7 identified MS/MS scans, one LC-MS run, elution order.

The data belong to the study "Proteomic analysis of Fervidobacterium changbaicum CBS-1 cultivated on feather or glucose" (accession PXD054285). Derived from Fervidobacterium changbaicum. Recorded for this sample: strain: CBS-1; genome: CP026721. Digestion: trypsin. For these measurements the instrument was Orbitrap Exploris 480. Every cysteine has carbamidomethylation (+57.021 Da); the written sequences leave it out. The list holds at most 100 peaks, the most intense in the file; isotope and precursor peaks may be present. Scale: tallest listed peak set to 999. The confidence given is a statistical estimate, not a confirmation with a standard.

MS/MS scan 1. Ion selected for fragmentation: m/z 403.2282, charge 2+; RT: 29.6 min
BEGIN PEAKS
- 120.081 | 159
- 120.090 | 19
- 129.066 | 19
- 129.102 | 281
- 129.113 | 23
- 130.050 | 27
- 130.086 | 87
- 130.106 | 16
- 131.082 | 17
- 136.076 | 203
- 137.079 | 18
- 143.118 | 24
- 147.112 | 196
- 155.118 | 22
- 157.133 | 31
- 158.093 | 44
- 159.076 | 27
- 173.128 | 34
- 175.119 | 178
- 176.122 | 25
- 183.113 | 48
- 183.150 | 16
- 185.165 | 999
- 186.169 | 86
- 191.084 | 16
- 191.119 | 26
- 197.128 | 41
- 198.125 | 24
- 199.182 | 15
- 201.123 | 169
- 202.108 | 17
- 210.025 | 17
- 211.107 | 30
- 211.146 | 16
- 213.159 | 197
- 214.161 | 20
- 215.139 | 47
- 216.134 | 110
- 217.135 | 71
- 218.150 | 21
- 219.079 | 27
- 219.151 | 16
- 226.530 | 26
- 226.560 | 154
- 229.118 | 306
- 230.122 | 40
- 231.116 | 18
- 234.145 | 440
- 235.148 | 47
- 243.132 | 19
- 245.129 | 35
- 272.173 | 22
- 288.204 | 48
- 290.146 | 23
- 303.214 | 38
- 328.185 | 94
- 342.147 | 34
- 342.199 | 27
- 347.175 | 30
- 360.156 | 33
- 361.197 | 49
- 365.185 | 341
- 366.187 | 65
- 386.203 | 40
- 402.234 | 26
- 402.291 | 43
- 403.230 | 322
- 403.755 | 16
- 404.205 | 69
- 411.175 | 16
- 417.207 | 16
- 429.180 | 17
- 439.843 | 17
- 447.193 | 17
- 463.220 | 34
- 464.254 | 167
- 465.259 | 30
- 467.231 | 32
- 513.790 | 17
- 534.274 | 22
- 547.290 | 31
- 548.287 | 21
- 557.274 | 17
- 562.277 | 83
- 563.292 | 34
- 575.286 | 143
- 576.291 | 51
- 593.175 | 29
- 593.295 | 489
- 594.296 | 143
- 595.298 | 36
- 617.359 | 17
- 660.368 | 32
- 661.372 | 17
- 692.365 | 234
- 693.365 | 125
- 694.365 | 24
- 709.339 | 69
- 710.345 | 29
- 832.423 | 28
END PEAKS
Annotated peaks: y1 = 147.112, y2 = 234.145, y3 = 365.185, y4 = 464.254, y5 = 593.295, y6 = 692.365, b2 = 213.159, b3 = 342.199, y1-H2O = 129.102, y1-NH3 = 130.086, y2-H2O = 216.134, y3-H2O = 347.175, y5-H2O = 575.286, a2 = 185.165, precursor(2+) = 403.230, internal MS-CO = 191.084, internal VE-CO = 201.123, internal VE-H2O = 211.107, internal MS = 219.079, internal VE = 229.118, internal VM = 231.116, internal VEV = 328.185, internal EVM-H2O = 342.147, internal EVM = 360.156, internal EVMS = 447.193, a2+i = 186.169, b2+i = 214.161, internal VE+i = 230.122, y2+i = 235.148, y3+i = 366.187, y4+i = 465.259, y5-H2O+i = 576.291, y5+i = 594.296, y5+2i = 595.298, y6+i = 693.365, y6+2i = 694.365
Proposed peptide: LVEVMSK, probability 0.99
Modified residues: none
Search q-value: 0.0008
Organism: Fervidobacterium changbaicum

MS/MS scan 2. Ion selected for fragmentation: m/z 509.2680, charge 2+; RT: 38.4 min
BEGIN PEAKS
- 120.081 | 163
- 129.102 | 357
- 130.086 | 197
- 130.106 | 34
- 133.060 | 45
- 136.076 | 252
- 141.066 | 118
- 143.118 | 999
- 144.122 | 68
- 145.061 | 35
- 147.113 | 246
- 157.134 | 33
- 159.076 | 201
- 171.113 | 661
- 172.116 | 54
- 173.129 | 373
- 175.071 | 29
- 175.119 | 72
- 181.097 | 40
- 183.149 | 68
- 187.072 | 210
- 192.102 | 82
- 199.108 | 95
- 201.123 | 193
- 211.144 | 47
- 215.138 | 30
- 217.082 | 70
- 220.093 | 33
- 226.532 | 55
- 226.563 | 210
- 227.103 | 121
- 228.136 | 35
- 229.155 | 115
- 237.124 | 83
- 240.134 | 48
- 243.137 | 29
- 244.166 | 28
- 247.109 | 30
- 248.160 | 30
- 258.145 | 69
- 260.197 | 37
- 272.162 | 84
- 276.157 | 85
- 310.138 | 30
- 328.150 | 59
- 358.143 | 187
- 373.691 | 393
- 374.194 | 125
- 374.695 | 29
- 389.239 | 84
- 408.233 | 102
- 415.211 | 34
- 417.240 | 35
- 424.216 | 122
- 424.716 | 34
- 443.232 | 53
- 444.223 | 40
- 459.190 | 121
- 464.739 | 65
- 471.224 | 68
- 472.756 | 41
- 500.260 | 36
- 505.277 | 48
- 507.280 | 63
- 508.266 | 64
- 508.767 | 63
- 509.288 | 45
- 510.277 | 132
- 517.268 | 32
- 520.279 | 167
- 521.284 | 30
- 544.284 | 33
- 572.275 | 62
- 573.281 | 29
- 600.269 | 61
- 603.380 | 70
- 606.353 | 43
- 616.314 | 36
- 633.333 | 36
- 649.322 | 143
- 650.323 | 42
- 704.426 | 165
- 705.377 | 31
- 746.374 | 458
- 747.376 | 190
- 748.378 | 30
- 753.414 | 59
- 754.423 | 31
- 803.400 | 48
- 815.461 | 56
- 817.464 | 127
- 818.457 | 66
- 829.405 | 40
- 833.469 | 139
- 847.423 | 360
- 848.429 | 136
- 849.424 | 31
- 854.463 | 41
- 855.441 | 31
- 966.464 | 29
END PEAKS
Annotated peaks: y1 = 147.113, y2 = 276.157, y3 = 389.239, y4 = 520.279, y5 = 649.322, y6 = 746.374, y6(2+) = 373.691, y7 = 847.423, y7(2+) = 424.216, b2 = 171.113, b3 = 272.162, y1-H2O = 129.102, y1-NH3 = 130.086, y2-H2O = 258.145, y7-H2O = 829.405, y7-H2O(2+) = 415.211, y8-H2O(2+) = 464.739, a2 = 143.118, a3 = 244.166, precursor-H2O(2+) = 500.260, internal VT-CO = 173.129, internal TP-H2O = 181.097, internal TP = 199.108, internal VT = 201.123, internal PE = 227.103, internal TPE-H2O = 310.138, internal TPE = 328.150, internal PEM = 358.143, internal TPEM = 459.190, internal PEMI = 471.224, internal PEMIE = 600.269, y1-H2O+i = 130.106, a2+i = 144.122, b2+i = 172.116, y6(2+)+i = 374.194, y6(2+)+2i = 374.695, y7(2+)+i = 424.716, y4+i = 521.284, y5+i = 650.323, y6+i = 747.376, y6+2i = 748.378, y7+i = 848.429
Proposed peptide: AVTPEMIEK, probability 0.99
Modified residues: none
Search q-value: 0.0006
Organism: Fervidobacterium changbaicum

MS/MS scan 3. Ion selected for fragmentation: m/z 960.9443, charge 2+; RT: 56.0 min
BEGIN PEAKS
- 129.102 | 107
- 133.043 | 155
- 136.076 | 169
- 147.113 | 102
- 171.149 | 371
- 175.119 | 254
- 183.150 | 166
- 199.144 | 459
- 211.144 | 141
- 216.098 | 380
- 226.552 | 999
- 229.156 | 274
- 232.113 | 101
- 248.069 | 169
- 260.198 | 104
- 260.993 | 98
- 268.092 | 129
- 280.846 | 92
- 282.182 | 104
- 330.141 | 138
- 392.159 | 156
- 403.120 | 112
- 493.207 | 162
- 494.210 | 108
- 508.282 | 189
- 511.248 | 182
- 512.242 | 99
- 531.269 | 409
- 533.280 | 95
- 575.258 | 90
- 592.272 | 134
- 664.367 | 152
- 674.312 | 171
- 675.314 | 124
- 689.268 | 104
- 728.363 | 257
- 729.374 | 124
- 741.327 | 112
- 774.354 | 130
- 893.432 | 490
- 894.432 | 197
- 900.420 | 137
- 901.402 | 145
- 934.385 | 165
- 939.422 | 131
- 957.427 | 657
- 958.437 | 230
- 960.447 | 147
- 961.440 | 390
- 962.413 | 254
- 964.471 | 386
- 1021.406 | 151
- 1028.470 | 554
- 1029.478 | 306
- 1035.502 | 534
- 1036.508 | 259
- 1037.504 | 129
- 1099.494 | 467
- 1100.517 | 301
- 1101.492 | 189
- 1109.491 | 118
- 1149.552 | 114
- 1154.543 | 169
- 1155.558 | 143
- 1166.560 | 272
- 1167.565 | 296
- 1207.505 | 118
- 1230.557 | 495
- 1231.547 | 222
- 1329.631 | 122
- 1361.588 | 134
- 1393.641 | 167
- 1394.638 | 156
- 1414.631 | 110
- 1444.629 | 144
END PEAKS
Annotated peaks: y1 = 147.113, y2 = 260.198, y4 = 508.282, y6 = 728.363, y8 = 900.420, y9 = 957.427, y10 = 1028.470, y11 = 1099.494, y12 = 1230.557, y13 = 1393.641, b2 = 199.144, b8 = 893.432, b9 = 964.471, y1-H2O = 129.102, y6-CH4SO = 664.367, y9-H2O = 939.422, y12-CH4SO = 1166.560, b3-H2O = 282.182, b5-NH3 = 511.248, b6-NH3 = 674.312, a2 = 171.149, internal TNN = 330.141, internal NNY = 392.159, internal TNNY = 493.207, imm. Y = 136.076, internal TNNY+i = 494.210, b6-NH3+i = 675.314, b8+i = 894.432, y9+i = 958.437, y10+i = 1029.478, y12-CH4SO+i = 1167.565, y13+i = 1394.638
Proposed peptide: VVTNNYMAAGGDGYTM[+15.9949]LK, probability 0.99
Modified residues: oxidation on M16
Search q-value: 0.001
Organism: Fervidobacterium changbaicum

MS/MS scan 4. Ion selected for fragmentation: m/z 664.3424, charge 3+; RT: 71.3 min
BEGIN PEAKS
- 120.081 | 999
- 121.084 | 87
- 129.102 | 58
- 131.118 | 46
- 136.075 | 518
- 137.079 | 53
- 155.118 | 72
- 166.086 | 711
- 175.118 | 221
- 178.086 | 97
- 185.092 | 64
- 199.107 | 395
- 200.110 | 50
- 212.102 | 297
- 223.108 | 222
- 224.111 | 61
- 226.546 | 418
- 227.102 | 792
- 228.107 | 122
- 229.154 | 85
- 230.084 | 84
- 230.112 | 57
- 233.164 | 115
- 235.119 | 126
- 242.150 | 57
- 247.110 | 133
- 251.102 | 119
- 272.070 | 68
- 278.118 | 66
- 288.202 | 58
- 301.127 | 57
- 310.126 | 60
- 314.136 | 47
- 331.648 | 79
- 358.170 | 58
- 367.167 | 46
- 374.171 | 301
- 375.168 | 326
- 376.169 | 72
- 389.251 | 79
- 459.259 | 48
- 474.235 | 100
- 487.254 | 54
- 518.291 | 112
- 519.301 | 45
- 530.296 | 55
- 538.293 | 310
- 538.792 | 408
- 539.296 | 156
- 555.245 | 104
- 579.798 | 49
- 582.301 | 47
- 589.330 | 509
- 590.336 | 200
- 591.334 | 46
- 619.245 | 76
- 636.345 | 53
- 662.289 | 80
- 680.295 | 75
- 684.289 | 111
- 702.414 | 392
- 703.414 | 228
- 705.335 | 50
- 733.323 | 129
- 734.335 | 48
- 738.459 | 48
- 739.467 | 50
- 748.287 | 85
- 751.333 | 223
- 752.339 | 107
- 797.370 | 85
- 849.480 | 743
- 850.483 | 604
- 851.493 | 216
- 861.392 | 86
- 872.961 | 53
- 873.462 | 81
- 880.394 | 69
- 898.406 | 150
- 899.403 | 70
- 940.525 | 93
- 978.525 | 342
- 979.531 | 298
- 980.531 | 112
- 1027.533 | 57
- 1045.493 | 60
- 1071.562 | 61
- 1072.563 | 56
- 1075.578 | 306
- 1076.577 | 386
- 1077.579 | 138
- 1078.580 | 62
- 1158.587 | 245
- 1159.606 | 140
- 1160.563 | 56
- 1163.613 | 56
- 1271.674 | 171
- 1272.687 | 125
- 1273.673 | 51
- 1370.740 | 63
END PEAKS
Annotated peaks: y1 = 175.118, y2 = 288.202, y6 = 738.459, y8 = 940.525, y9 = 1071.562, y10 = 1158.587, y10(2+) = 579.798, y11 = 1271.674, y11(2+) = 636.345, y12 = 1370.740, y15(2+) = 872.961, y15(3+) = 582.301, b2 = 247.110, imm. Y = 136.075, imm. Y+i = 137.079, y15(2+)+i = 873.462, y9+i = 1072.563, y11+i = 1272.687
Proposed peptide: VM[+15.9949]PNYVISMSDHTVILR, probability 0.90
Modified residues: oxidation on M2
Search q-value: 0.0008
Organism: Fervidobacterium changbaicum
Probably co-isolated: YSPEFIAETIR, 2+, precursor 663.34. Ions: b2 = 251.102, y3 = 389.251, y4 = 518.291, y5 = 589.330, y6 = 702.414, y7 = 849.480, y8 = 978.525, y9 = 1075.578

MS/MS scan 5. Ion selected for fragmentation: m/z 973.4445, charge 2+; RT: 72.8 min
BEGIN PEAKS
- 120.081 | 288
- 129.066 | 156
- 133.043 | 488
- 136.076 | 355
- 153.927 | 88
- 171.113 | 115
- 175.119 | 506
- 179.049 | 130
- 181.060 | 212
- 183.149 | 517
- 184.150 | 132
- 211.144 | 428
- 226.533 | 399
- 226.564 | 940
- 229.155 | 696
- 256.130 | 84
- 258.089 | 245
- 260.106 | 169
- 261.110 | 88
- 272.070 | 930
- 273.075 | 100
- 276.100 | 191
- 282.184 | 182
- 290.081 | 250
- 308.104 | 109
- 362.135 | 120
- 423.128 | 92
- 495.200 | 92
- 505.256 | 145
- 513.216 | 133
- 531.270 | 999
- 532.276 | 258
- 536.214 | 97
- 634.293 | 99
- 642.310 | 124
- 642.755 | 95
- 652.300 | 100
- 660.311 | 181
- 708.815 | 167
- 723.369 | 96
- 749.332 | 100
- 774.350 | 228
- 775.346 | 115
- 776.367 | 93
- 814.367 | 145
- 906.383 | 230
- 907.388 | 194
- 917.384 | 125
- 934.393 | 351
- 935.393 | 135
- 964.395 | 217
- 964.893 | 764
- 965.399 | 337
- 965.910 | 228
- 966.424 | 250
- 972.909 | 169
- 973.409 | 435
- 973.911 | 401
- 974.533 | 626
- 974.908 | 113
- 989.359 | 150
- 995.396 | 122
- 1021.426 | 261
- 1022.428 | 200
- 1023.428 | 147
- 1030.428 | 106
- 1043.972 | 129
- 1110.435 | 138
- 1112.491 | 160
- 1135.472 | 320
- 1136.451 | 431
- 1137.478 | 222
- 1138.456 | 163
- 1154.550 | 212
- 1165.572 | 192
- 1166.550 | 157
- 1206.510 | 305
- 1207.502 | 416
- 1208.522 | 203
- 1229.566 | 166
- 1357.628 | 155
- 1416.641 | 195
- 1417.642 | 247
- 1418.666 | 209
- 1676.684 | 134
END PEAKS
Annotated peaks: y1 = 175.119, y6 = 814.367, y10 = 1229.566, y11 = 1357.628, b2 = 260.106, b7 = 774.350, y5-NH3 = 634.293, y9-H2O = 1154.550, y10-CH4SO = 1165.572, imm. C(cam) = 133.043, imm. Y = 136.076, b7+i = 775.346
Proposed peptide: VCSEIQGMNIYSM[+15.9949]IER, probability 0.85
Modified residues: oxidation on M13
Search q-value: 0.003
Organism: Fervidobacterium changbaicum

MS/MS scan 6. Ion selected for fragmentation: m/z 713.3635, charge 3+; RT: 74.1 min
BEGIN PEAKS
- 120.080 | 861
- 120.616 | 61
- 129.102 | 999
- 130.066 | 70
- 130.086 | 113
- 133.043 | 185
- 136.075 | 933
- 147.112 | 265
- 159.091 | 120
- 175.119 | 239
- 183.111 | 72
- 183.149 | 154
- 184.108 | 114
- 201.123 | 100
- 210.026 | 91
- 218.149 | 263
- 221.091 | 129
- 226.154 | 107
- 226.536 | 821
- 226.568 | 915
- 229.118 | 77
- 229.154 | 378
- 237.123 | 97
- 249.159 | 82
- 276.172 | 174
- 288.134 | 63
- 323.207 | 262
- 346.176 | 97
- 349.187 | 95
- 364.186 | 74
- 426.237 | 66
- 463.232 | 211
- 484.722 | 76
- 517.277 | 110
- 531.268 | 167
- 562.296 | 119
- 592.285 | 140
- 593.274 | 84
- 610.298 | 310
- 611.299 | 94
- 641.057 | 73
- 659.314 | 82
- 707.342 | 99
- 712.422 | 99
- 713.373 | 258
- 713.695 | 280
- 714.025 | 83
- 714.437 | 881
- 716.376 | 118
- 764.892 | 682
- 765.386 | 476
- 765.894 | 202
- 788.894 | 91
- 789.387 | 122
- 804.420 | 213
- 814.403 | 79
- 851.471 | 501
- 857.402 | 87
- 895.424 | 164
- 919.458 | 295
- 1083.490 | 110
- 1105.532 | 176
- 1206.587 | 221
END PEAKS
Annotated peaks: y1 = 147.112, y2 = 218.149, y3 = 349.187, y4 = 463.232, y5 = 562.296, y7 = 804.420, y8 = 919.458, y9 = 1105.532, y10 = 1206.587, y12(2+) = 716.376, y13(2+) = 764.892, b2 = 221.091, b5 = 610.298, b6 = 707.342, b9(2+) = 517.277, b13(2+) = 788.894, y1-H2O = 129.102, y1-NH3 = 130.086, y2-NH3 = 201.123, b5-H2O = 592.285, b5-NH3 = 593.274, b11-NH3(2+) = 659.314, internal PK = 226.154, internal FK = 276.172, internal TW = 288.134, internal PPK = 323.207, imm. F = 120.080, imm. Y = 136.075, imm. W = 159.091, b5+i = 611.299
Proposed peptide: YGFKNPPKTWDELVNMAK, probability 0.99
Modified residues: none
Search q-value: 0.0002
Organism: Fervidobacterium changbaicum

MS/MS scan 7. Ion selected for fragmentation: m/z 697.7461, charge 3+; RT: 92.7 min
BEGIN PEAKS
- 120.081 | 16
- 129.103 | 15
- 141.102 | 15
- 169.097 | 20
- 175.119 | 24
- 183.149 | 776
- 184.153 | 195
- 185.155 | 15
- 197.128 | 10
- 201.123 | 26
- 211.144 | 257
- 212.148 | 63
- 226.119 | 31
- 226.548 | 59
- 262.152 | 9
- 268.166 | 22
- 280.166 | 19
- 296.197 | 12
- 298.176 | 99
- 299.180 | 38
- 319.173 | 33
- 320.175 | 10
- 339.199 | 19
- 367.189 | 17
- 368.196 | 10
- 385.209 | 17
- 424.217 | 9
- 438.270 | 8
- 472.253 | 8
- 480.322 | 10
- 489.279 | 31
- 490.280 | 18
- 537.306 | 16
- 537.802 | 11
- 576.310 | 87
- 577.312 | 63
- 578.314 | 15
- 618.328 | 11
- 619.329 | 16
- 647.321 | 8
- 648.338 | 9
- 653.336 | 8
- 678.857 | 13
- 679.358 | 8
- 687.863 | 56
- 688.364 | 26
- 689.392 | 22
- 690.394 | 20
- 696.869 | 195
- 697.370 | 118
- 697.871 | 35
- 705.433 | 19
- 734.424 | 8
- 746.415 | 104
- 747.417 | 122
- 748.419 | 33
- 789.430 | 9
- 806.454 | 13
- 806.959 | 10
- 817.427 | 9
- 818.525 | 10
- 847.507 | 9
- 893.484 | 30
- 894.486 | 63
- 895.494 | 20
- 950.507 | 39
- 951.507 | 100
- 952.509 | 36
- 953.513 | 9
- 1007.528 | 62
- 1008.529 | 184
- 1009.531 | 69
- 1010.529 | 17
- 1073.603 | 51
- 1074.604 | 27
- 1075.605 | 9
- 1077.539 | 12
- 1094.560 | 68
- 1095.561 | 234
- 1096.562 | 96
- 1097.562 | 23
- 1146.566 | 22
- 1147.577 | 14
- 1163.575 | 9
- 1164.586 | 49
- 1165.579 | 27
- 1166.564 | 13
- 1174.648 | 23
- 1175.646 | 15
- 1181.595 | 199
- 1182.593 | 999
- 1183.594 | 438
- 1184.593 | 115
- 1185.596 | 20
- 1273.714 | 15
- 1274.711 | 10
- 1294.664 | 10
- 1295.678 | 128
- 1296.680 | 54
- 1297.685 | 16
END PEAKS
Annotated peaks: y6 = 734.424, y7 = 847.507, y9 = 1073.603, y9(2+) = 537.306, y10 = 1174.648, y11 = 1273.714, y14(2+) = 806.454, b2 = 169.097, b3 = 268.166, b5 = 480.322, b7 = 705.433, b8 = 818.525, y1-H2O = 129.103, a2 = 141.102, y14(2+)+i = 806.959, y9+i = 1074.604, y9+2i = 1075.605, y10+i = 1175.646, y11+i = 1274.711
Proposed peptide: APVVLPQIVTPELTNMLKK, probability 0.90
Modified residues: none
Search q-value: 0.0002
Organism: Fervidobacterium changbaicum